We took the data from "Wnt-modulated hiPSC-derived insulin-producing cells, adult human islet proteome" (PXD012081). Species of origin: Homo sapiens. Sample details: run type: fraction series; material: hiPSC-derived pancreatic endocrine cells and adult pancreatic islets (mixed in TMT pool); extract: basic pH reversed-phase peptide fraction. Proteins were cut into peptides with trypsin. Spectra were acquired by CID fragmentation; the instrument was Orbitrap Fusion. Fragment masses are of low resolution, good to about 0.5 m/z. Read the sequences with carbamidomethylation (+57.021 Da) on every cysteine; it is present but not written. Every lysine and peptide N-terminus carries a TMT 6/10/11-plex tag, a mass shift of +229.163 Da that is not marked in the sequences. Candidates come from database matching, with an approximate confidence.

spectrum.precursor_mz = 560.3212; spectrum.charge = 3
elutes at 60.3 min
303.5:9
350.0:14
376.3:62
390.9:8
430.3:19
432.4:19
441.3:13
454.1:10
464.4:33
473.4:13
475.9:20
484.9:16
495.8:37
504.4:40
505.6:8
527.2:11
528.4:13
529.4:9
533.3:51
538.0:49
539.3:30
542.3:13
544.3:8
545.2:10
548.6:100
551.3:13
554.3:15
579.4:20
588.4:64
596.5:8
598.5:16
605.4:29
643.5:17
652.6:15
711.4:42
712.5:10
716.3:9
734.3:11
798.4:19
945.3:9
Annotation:
y1	376.3
y2	504.4
y3	605.4
y4	734.3
y5 2+	441.3
y6 2+	484.9
b2	430.3
b3	527.2
b4	598.5
b5	711.4
b6	798.4
b7 2+	473.4
b8 2+	538.0
b9 2+	588.4
b10 2+	652.6
b6-H2O 2+	390.9
b7-H2O 2+	464.4
b9-H2O 2+	579.4
b10-H2O 2+	643.5
b5 iso1	712.5
Rank 1: SIPALSM[Oxidation]ETQK
Confidence in the match: confident, 99%
Mods: oxidation on M7; Elemental formula: C67[13C]8H129N15[15N]2O23S; Monoisotopic mass: 1677.9377 Da; Precursor error: +2.4 ppm; Share of listed intensity explained: 56%; Bond coverage: 9 of 10; Protein's organism: Homo sapiens; Order taken from the database: S1-I2